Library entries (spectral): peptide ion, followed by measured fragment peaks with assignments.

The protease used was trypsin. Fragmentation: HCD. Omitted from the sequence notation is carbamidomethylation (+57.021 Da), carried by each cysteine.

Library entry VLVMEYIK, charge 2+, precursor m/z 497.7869
110.07 23
119.08 7
120.08 31
129.10 33 y1-H2O
130.07 6
130.09 14 y1-NH3
136.08 53 imm Y
147.11 32 y1
156.08 6
157.13 11
175.12 8
185.17 100 a2
199.18 19
201.12 10
203.12 13 internal VM-CO
212.10 6
213.16 46 b2
215.14 7
227.18 6
231.12 11 internal VM
243.13 10
248.16 9
249.16 31 internal YI-CO
260.20 15 y2
261.09 14 internal ME
267.36 6
277.16 6 internal YI
282.18 14
288.21 7
293.11 8 internal EY
310.18 7
350.15 7
360.16 14 internal VME
361.25 8
363.19 11
405.19 6
406.20 6 internal EYI
423.26 11 y3
424.16 12 internal MEY
461.84 6
473.24 8 internal LVME
523.22 11 internal VMEY
552.30 18 y4
589.35 9
653.35 6
683.35 29 y5
686.40 7
717.46 7
766.43 11
767.40 15
782.41 61 y6
880.52 18
895.49 21 y7
P(correct): 99%

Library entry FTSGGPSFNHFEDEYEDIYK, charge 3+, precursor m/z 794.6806
176.11 100
186.09 11
188.07 50
200.14 11
204.10 9
205.10 46
216.11 9
221.13 94 a2
228.14 11
231.11 29 b2-H2O
244.11 8
249.13 28 b2
251.10 7
262.12 69
279.10 18
310.18 55 y2
318.15 8 b3-H2O
348.12 19
366.13 13
385.18 11
419.16 10
423.26 15 y3
446.27 16
447.27 20
538.29 12 y4
577.76 8
755.81 7
784.34 12
830.40 8 y6
856.35 9
959.45 17 y7
960.47 8
966.92 12 y15++
967.42 18 y15++ M+1
967.94 10
995.45 9 y16++
1023.95 14 y17++
1024.44 17
1030.56 12
1058.54 11
1059.53 12
1067.47 36 y18++
1068.44 23
1068.98 11
1074.48 12 y8
1118.48 13 b19++
1134.53 12
1135.53 15
1154.51 29
1158.59 8
1175.53 10
1178.51 9
1179.49 10
1203.52 10 y9
1286.68 11
1304.55 8
1350.59 15 y10
1361.66 7
1487.67 9
1488.66 11
1624.65 7
1711.69 10
1712.65 13
1825.78 9
P(correct): 99%

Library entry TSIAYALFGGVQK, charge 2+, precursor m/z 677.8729
141.10 23
147.11 53 y1
159.09 37
161.09 21 a2
171.08 16 b2-H2O
173.13 15
183.11 15
183.15 15
187.14 13
189.09 24 b2
201.12 16
215.14 14
228.13 29
230.11 20
233.13 13
235.14 100
237.12 38
258.15 12 y2-NH3
260.20 16
263.14 46
265.12 23
272.18 19
275.17 18 y2
284.16 39 b3-H2O
293.11 20
300.17 15
302.17 14 b3
333.19 42
344.16 14
373.21 14 b4
373.28 13
392.18 27
404.23 34
416.19 21
454.31 24
457.25 14
479.21 14
488.29 23 y5
519.26 34
590.30 44
635.35 31 y6
643.32 29
688.43 22
719.34 27
721.35 13
739.38 14
748.44 25 y7
756.40 18
819.47 35 y8
820.39 22
826.32 17
851.49 42
964.57 32
978.44 21
982.54 35 y9
983.56 23
1009.55 14
1047.47 19
1053.57 34 y10
1065.49 23
1093.61 36
1148.55 17
1166.53 19
1261.61 15
P(correct): 99%